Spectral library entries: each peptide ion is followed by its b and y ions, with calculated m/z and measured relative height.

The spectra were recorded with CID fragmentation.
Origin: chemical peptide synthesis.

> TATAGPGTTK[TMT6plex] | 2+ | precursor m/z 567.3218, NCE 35
173.092, 2 (b2); 274.140, 5 (b3); 345.177, 6 (b4); 366.726, 45 (y5^2+); 376.276, 20 (y1); 395.237, 34 (y6^2+); 402.198, 21 (b5); 430.756, 36 (y7^2+); 477.323, 41 (y2); 481.279, 78 (y8^2+);
499.251, 3 (b6); 516.798, 3 (y9^2+); 556.273, 6 (b7); 578.371, 11 (y3); 635.393, 6 (y4); 657.320, 11 (b8); 732.445, 100 (y5); 758.368, 7 (b9); 789.467, 59 (y6); 860.504, 11 (y7);
961.552, 2 (y8)

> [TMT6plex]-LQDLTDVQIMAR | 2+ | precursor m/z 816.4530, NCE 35
343.254, 14 (b1); 377.197, 1 (y3); 416.721, 1 (y7^2+); 471.313, 13 (b2); 490.281, 2 (y4); 586.340, 98 (b3); 618.339, 5 (y5); 645.330, 2 (y11^2+); 699.424, 18 (b4); 717.408, 100 (y6);
800.472, 14 (b5); 832.435, 13 (y7); 915.498, 88 (b6); 933.482, 14 (y8); 1014.567, 7 (b7); 1046.566, 82 (y9); 1142.625, 15 (b8); 1161.593, 15 (y10); 1255.710, 7 (b9); 1289.652, 13 (y11);
1386.750, 6 (b10); 1457.787, 8 (b11)

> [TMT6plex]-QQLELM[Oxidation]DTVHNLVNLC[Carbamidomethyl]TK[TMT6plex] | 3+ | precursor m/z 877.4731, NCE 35
358.229, 3 (b1); 376.276, 19 (y1); 477.323, 19 (y2); 486.287, 3 (b2); 599.371, 6 (b3); 637.354, 48 (y3); 664.371, 45 (y9^2+); 713.906, 3 (y10^2+); 720.871, 45 (b10^2+); 728.414, 23 (b4);
750.438, 26 (y4); 764.429, 23 (y11^2+); 777.893, 100 (b11^2+); 834.435, 94 (b12^2+); 841.498, 65 (b5); 864.481, 61 (y5); 883.969, 6 (b13^2+); 940.991, 32 (b14^2+); 952.003, 6 (y14^2+); 963.549, 48 (y6);
988.534, 10 (b6); 997.533, 32 (b15^2+); 1016.524, 13 (y15^2+); 1076.634, 23 (y7); 1077.548, 19 (b16^2+); 1103.560, 19 (b7); 1128.072, 10 (b17^2+); 1190.677, 32 (y8); 1204.608, 10 (b8); 1303.677, 26 (b9);
1327.735, 13 (y9)

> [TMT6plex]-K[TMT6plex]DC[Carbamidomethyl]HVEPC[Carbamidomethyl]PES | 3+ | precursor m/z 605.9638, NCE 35
332.145, 16 (y3); 351.731, 5 (b2^2+); 492.176, 1 (y4); 500.276, 6 (b4^2+); 549.810, 17 (b5^2+); 587.428, 1 (b1); 589.229, 11 (y5); 614.331, 55 (b6^2+); 615.232, 7 (y10^2+); 662.858, 3 (b7^2+);
702.455, 3 (b2); 718.271, 1 (y6); 742.873, 100 (b8^2+); 855.921, 1 (b10^2+)

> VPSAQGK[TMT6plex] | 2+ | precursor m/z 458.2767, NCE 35
197.128, 6 (b2); 284.160, 6 (b3); 316.700, 2 (y4^2+); 355.198, 13 (b4); 360.216, 4 (y5^2+); 376.276, 12 (y1); 408.742, 100 (y6^2+); 433.297, 62 (y2); 483.256, 18 (b5); 540.278, 2 (b6);
561.356, 33 (y3); 632.393, 18 (y4); 719.425, 29 (y5)

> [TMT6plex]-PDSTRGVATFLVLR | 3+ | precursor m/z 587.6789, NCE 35
393.719, 2 (b5^2+); 442.250, 9 (b2); 471.764, 2 (b7^2+); 488.303, 1 (y9^2+); 500.355, 2 (y4); 507.283, 1 (b8^2+); 529.282, 2 (b3); 557.806, 3 (b9^2+); 566.353, 100 (y10^2+); 616.877, 1 (y11^2+);
631.341, 6 (b10^2+); 647.424, 3 (y5); 660.393, 26 (y12^2+); 687.883, 7 (b11^2+); 737.417, 13 (b12^2+); 748.472, 3 (y6); 793.959, 7 (b13^2+); 819.509, 3 (y7); 975.599, 2 (y9)

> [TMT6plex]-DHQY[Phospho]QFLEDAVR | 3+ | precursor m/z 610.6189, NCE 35
175.119, 2 (y1); 230.629, 4 (y4^2+); 274.187, 3 (y2); 305.661, 15 (b3^2+); 345.224, 29 (y3); 425.227, 6 (y7^2+); 427.176, 44 (b4^2+); 460.251, 18 (y4); 482.256, 42 (b2); 489.256, 3 (y8^2+);
491.205, 100 (b5^2+); 564.739, 31 (b6^2+); 589.294, 45 (y5); 621.281, 7 (b7^2+); 674.800, 13 (y10^2+); 685.803, 14 (b8^2+); 702.378, 34 (y6); 743.316, 29 (b9^2+); 778.835, 9 (b10^2+); 828.369, 2 (b11^2+);
849.446, 27 (y7); 853.344, 6 (b4); 977.505, 11 (y8); 981.403, 5 (b5); 1220.535, 3 (y9)

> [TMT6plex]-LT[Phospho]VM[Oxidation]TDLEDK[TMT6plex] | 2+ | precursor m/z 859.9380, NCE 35
343.254, 16 (b1); 376.276, 100 (y1); 491.303, 28 (y2); 524.268, 27 (b2); 620.345, 9 (y3); 623.337, 25 (b3); 688.815, 3 (y9^2+); 733.429, 98 (y4); 770.372, 47 (b4); 848.456, 16 (y5);
871.420, 2 (b5); 949.504, 27 (y6); 986.447, 40 (b6); 1096.539, 54 (y7); 1099.531, 7 (b7); 1195.608, 86 (y8); 1228.573, 9 (b8); 1343.600, 49 (b9); 1376.622, 6 (y9)

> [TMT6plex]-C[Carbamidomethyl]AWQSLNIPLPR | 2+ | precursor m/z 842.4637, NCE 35
272.172, 9 (y2); 385.256, 3 (y3); 390.201, 51 (b1); 455.279, 1 (y8^2+); 461.238, 39 (b2); 482.309, 75 (y4); 519.309, 1 (y9^2+); 595.393, 27 (y5); 612.348, 4 (y10^2+); 647.317, 44 (b3);
647.867, 10 (y11^2+); 709.436, 25 (y6); 775.376, 61 (b4); 822.520, 27 (y7); 862.408, 23 (b5); 909.552, 64 (y8); 975.492, 22 (b6); 1037.610, 58 (y9); 1089.535, 81 (b7); 1202.619, 100 (b8);
1223.690, 69 (y10); 1294.727, 55 (y11); 1299.672, 4 (b9); 1412.756, 19 (b10); 1509.809, 8 (b11)

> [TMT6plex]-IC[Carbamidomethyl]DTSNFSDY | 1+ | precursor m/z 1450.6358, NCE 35
503.285, 3 (b2); 618.312, 29 (b3); 719.360, 7 (b4); 806.392, 6 (b5); 920.435, 21 (b6); 1067.503, 27 (b7); 1108.389, 2 (y9); 1154.535, 13 (b8); 1269.562, 100 (b9)